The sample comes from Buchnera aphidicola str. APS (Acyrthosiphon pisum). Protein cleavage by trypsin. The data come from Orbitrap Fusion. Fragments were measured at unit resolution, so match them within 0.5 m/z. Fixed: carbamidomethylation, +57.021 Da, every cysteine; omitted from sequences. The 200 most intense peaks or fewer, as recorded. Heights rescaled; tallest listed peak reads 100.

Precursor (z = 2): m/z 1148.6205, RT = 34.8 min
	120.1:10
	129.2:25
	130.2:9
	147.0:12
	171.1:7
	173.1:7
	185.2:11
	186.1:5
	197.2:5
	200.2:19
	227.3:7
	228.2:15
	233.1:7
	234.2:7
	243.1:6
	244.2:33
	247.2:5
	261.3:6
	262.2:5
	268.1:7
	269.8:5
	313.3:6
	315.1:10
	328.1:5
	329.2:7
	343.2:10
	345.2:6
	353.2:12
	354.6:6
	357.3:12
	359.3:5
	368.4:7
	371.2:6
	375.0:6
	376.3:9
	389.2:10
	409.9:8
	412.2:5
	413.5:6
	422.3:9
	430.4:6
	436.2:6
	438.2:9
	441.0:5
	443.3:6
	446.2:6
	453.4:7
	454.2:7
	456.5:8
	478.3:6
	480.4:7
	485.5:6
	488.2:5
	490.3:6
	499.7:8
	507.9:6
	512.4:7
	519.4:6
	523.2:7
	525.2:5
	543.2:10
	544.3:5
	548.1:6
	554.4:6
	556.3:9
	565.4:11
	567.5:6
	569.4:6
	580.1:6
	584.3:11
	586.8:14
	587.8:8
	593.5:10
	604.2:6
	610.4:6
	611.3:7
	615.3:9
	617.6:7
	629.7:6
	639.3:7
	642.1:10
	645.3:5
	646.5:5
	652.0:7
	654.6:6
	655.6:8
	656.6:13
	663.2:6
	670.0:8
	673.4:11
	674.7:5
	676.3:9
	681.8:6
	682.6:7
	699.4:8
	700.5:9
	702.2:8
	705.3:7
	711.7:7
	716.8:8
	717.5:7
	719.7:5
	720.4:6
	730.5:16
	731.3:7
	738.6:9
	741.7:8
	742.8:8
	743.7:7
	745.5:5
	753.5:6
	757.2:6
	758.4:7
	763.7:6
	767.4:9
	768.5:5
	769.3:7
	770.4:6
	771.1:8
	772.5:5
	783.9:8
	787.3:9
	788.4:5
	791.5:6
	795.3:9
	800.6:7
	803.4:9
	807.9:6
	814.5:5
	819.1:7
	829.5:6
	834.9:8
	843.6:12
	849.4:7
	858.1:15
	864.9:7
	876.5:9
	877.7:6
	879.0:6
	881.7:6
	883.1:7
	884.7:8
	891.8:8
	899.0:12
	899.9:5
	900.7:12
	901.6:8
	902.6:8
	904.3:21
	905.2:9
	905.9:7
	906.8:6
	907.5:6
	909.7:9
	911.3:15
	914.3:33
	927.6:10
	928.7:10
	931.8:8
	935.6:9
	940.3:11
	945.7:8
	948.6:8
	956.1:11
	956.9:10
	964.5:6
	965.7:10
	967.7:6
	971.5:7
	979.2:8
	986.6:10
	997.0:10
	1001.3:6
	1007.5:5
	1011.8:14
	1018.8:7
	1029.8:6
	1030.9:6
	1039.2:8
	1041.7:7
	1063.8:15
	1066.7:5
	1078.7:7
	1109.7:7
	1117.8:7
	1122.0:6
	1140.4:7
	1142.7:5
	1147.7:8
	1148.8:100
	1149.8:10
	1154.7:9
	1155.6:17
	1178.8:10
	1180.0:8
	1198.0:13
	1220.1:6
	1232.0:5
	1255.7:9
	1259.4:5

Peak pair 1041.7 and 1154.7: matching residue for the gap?
The observed gap, 113.0, agrees with the residue mass of leucine or isoleucine (L/I), 113.1.

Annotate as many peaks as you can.
y1 +K 147.0
y2 +P 244.2
y3 +I 357.3
y8 971.5
y10 +GN 1142.7
y11 +I 1255.7
b3 +KLT 343.2
b5 +IQ 584.3
b6 +D 699.4
b9 +NEV 1041.7
b10 +I 1154.7
y1-H2O 129.2
y5-H2O 565.4
a3 315.1
a5 556.3
b16++ or a8 914.3

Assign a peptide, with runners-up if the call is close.
KLTIQDNEVIGNNCNIIIPK (0.99)

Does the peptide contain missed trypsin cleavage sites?
1, namely after K1.

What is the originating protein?
Flagellar basal-body rod protein FlgF (flgF, P57423), residues 102 to 121.

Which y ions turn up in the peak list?
y1, y2, y3, y8, y10 and y11.